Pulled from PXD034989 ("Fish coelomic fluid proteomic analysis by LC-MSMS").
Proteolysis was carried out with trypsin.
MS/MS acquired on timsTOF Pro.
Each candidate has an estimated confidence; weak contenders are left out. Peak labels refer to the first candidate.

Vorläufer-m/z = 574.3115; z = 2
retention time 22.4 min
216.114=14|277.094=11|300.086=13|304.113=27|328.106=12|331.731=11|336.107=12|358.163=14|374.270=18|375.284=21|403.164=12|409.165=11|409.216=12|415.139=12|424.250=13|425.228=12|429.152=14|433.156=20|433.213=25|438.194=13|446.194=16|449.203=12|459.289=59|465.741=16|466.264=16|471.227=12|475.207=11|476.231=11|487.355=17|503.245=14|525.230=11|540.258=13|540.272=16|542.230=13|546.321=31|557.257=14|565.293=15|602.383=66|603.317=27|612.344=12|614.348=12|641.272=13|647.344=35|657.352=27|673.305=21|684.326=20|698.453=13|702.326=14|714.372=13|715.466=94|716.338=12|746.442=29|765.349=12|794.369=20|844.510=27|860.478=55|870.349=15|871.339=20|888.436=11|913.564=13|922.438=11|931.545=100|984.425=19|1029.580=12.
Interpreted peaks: 374.27 is y3+ | 487.36 is y4+ | 602.38 is y5+ | 715.47 is y6+ | 844.51 is y7+ | 931.55 is y8+ | 304.11 is b3+ | 433.16 is b4+ | 698.45 is y6-NH3+ | 415.14 is b4-H2O+
Possible sequences:
1. TDSEIDLVKK - very high, 99%
Calculated monoisotopic mass: 1146.6132 Da
Error: -4.2 ppm
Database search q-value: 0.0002
Observed mass: 1146.608 Da
Probable co-eluting peptide: TSTGGSLSAQLK (2+, m/z 575.31): 459.29 is y4+ | 546.32 is y5+ | 746.44 is y7+ | 860.48 is y9+